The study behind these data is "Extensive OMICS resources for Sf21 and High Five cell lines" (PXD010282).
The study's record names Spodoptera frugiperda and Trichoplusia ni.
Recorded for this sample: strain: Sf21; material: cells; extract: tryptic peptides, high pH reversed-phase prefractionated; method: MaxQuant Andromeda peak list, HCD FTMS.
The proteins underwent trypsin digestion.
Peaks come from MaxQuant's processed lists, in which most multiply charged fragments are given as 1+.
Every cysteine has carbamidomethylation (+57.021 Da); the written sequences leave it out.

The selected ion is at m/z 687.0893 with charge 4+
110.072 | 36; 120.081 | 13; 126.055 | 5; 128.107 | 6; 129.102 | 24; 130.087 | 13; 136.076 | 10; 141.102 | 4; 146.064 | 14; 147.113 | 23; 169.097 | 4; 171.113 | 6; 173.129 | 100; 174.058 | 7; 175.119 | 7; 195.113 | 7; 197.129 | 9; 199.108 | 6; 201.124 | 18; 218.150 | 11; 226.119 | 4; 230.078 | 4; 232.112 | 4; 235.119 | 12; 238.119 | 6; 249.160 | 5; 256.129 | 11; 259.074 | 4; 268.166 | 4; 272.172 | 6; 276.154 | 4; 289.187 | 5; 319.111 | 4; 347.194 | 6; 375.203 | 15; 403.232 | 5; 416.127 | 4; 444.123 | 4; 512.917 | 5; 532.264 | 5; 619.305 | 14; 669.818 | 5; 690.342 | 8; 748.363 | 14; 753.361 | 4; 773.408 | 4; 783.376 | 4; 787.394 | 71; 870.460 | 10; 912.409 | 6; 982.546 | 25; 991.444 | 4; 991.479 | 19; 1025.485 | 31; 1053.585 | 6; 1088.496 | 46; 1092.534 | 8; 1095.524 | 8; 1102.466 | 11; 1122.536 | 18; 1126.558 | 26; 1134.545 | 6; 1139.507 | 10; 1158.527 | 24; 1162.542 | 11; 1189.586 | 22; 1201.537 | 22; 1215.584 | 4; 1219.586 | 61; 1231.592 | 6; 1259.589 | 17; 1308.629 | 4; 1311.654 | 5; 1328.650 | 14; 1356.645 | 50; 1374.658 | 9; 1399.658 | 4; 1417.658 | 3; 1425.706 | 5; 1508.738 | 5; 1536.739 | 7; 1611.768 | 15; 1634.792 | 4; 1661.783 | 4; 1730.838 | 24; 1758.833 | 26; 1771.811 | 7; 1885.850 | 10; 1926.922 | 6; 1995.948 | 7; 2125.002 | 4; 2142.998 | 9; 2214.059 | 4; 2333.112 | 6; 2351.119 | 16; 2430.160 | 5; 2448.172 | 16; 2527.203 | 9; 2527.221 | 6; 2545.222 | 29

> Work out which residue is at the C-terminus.
Lysine, i.e. K.

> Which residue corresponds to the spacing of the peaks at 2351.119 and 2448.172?
A difference of 97.053 is observed; it matches proline (P), residue mass 97.053.

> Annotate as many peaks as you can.
110.072 is immonium H; 120.081 is immonium F; 129.102 is y1-H2O; 130.087 is y1-NH3; 136.076 is immonium Y; 147.113 is y1; 173.129 is a2; 201.124 is b2; 218.150 is y2; 238.119 is int(PTG-H2O); 256.129 is int(PTG); 289.187 is y3; 403.232 is y4; 619.305 is y6; 690.342 is y7; 787.394 is y8; 991.479 is y10; 1092.534 is y11; 1189.586 is y12; 1215.584 is y23-H2O²⁺; 1308.629 is y13-H2O; 2214.059 is b21; 2333.112 is y22-H2O; 2351.119 is y22; 2430.160 is y23-H2O; 2448.172 is y23; 2527.203 is y24-H2O; 2545.222 is y24

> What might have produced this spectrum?
TVPPHIGRPDYADHPTGFPASENAAK
Certainty: 99%

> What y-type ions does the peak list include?
y1, y2, y3, y4, y6, y7, y8, y10, y11, y12, y22, y23 and y24.

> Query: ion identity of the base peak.
The m/z 173.129 peak is a2, meaning the first 2 residues (TV), charge 1+, minus CO.